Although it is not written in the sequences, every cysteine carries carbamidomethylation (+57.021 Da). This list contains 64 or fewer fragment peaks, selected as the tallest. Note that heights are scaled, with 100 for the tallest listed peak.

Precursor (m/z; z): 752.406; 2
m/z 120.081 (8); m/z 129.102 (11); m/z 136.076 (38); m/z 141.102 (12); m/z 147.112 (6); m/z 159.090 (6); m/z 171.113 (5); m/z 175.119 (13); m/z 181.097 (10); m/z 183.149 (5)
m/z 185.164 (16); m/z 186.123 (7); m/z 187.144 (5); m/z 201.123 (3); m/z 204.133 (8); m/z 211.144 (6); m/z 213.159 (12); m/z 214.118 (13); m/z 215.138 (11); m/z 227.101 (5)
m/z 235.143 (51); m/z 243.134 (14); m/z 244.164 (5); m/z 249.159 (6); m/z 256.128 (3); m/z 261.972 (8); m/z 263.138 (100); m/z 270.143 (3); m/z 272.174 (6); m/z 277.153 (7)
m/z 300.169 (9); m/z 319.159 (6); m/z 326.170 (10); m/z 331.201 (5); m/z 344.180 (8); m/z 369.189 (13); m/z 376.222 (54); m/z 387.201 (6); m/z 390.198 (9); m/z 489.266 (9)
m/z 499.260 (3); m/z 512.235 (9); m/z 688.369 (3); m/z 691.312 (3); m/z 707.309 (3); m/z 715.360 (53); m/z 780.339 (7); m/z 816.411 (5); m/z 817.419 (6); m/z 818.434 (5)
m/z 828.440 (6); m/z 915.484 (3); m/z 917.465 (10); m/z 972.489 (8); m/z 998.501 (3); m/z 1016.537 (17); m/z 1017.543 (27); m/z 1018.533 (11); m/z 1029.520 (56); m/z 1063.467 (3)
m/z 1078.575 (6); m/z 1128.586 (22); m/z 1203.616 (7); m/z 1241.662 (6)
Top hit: VYLVGGSIPEVADGK
Estimated confidence: 0.99
Modifications: none | Calculated monoisotopic mass: 1502.7981 Da | Explained intensity: 68% | Bond coverage: 12 of 14 | From protein: omega-amidase (TRIADDRAFT_56014, B3RTR0) | Neutral mass: 1502.797 Da | Stretches of unproven order: V1-Y2, P9-E10
Explained peaks: 129.102 y1-H2O, 136.076 immonium Y, 147.112 y1, 171.113 internal VA, 183.149 internal IP-CO, 185.164 internal LV-CO, 186.123 y2-H2O, 201.123 internal SI, 204.133 y2, 211.144 internal IP, 213.159 internal LV, 214.118 internal VGG, 227.101 internal PE, 235.143 a2, 249.159 internal YL-CO, 263.138 b2, 277.153 internal YL, 319.159 y3, 326.170 internal PEV, 376.222 b3, 390.198 y4, 489.266 y5, 512.235 internal PEVAD, 715.360 y7, 828.440 y8, 915.484 y9, 972.489 y10, 1029.520 y11, 1128.586 y12, 1241.662 y13

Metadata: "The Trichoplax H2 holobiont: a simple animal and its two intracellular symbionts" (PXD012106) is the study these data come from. organism=Trichoplax sp. H2. Metaproteomics of whole Trichoplax H2 animals hosting two intracellular bacterial symbionts. Pooled samples of 10 or 30 individuals were analysed to characterise symbiont physiology. No experimental contrast between conditions is designed. Recorded for this sample: material: whole animals. The digest was prepared with trypsin. Precursors were fragmented using HCD; instrument: Q Exactive.